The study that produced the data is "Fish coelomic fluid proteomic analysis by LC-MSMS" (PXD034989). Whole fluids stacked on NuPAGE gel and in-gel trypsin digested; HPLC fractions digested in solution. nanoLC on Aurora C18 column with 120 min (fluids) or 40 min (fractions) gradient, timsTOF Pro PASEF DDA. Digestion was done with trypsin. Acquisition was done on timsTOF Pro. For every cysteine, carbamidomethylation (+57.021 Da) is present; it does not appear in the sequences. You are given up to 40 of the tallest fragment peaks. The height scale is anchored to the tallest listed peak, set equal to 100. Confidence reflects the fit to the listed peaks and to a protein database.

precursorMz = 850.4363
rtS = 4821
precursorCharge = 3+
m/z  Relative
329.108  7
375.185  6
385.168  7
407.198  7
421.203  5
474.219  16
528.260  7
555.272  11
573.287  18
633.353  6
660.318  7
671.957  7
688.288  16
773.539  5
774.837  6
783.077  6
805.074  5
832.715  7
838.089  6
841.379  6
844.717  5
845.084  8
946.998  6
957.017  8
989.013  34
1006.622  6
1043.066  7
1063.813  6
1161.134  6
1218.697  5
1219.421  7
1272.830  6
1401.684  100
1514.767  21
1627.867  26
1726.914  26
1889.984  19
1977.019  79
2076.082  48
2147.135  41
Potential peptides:
- DSSIAVSYVIIPM[Oxidation]TLGNHM[Oxidation]IEVK (0.90)
PTMs: oxidation on M13 and oxidation on M19 | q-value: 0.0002
Peak annotations: 385.17: b4-H2O | 474.22: b5 | 555.27: b6-H2O | 573.29: b6 | 660.32: b7 | 957.02: y17-CH4SO++ | 989.01: y17++ | 1401.68: y12 | 1514.77: y13 | 1627.87: y14 | 1726.91: y15 | 1889.98: y16 | 1977.02: y17 | 2076.08: y18 | 2147.14: y19